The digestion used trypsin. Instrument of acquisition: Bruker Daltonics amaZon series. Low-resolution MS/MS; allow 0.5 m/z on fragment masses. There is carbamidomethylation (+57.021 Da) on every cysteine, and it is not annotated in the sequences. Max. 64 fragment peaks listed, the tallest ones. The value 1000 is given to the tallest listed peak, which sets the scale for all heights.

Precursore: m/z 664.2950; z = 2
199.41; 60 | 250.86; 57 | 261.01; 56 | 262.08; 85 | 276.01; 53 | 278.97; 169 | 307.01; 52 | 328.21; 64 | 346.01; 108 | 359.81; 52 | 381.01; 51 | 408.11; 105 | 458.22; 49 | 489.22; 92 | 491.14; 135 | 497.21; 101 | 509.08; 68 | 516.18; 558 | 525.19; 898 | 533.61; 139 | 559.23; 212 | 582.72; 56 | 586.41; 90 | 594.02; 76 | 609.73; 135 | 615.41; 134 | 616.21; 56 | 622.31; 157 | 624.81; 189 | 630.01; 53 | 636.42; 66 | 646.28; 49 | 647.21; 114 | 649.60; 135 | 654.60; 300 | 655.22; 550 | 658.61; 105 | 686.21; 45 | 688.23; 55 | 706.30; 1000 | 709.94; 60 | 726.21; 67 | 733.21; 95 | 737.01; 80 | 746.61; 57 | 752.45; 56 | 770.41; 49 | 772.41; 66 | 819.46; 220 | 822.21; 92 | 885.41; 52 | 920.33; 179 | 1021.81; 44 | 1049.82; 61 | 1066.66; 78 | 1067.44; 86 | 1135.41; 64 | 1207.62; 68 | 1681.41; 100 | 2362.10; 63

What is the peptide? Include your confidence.
YDETIFCHDK
Confidence: 0.99

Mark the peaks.
262.08	y2
559.23	y4
706.30	y5
819.46	y6
920.33	y7
525.19	y8++
582.72	y9++
278.97	b2
408.11	b3
509.08	b4
622.31	b5
533.61	b8++
688.23	y5-H2O
516.18	y8-H2O++
261.01	b2-H2O
491.14	b4-H2O
655.22	p-H2O++

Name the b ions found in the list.
b2, b3, b4, b5 and b8.